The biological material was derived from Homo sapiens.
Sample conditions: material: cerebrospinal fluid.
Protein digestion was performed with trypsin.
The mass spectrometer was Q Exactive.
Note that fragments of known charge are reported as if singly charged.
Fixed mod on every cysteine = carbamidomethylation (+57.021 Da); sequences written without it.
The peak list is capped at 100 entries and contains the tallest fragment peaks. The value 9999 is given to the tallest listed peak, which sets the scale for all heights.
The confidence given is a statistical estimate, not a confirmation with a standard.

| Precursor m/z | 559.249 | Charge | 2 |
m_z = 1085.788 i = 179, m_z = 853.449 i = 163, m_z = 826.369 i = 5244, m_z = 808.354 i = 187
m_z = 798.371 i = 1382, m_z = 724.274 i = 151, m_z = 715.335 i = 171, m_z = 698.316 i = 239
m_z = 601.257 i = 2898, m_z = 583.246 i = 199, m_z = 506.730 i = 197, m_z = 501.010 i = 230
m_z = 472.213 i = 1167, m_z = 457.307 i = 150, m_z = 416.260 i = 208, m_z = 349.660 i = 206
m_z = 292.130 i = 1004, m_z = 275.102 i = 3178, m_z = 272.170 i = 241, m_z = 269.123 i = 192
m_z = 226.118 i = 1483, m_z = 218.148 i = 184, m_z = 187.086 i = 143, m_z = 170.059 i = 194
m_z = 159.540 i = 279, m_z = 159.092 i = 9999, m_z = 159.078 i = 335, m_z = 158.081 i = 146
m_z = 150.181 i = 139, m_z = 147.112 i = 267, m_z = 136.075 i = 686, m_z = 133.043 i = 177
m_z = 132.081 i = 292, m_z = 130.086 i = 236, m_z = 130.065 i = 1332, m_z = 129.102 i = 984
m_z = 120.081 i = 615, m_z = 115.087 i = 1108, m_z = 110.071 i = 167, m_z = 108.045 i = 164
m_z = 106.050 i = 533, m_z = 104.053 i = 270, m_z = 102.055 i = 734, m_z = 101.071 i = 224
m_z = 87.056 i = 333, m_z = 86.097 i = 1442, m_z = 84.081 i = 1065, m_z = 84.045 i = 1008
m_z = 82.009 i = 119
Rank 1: ERADEPQWS (prob. 98%)
Calculated monoisotopic mass: 1116.4836 Da | Share of listed intensity explained: 64% | Backbone bonds with an ion: 5 of 8 | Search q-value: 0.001 | From protein: Secretogranin-1 (CHGB, P05060) | Position in protein: 132-140 | Cleavage: one end was not made by the enzyme
Explained peaks: imm(W) at 159.09, b7 at 826.37, b5 at 601.26, int. PQ at 226.12, a7 at 798.37, b4 at 472.21, imm(E-H2O) at 84.05, y2 at 292.13, a1 at 102.06, y1 at 106.05, b6 at 698.32, imm(Q) at 101.07, b6++ at 349.66, b5-H2O at 583.25, b8++ at 506.73, b2-NH3 at 269.12, b7-H2O at 808.35